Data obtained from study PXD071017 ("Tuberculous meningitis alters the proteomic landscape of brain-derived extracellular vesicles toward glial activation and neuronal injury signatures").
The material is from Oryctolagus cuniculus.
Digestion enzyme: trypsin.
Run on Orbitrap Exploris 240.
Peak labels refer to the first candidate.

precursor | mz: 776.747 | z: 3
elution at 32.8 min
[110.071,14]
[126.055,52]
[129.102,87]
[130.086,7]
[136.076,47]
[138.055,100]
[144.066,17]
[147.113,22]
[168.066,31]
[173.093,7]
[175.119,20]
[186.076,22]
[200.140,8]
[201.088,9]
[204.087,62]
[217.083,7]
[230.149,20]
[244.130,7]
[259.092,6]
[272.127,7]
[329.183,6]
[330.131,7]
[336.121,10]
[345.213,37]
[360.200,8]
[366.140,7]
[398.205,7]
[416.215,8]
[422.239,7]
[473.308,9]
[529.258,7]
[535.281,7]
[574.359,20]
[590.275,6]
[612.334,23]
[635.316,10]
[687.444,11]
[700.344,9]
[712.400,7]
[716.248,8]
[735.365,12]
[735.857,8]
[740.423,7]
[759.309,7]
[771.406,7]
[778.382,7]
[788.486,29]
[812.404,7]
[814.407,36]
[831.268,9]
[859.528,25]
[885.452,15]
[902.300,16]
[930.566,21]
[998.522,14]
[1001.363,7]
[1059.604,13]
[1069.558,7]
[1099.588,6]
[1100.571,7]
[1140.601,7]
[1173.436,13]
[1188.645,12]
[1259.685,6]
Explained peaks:
y1 +K	147.113
y3 +PT	345.213
y4 +K	473.308
y5 +T	574.359
y6 +I	687.444
y7 +T	788.486
y8 +A	859.528
y9 +A	930.566
y10 +E	1059.604
y11 +E	1188.645
y12 +A	1259.685
y21++	1100.571
b2 +KA	200.140
b3 +E	329.183
b4 +S	416.215
b6 +PV	612.334
b7 +K	740.423
b9 +EE	998.522
b10 +A	1069.558
b10++	535.281
b11 +A	1140.601
b12++ +E	635.316
b14++ +EA	735.365
y1-H2O	129.102
y1-NH3	130.086
y2-H2O	230.149
b4-H2O	398.205
b16-H2O++	812.404
AAT internal	244.130
EAA internal	272.127
EEA internal	330.131
Putative peptide: KAESPVKEEAAEEAATITKPTK
Estimated probability: 99%
Modified residues: none | Intensity explained: 44% | Neutral mass: 2327.219 Da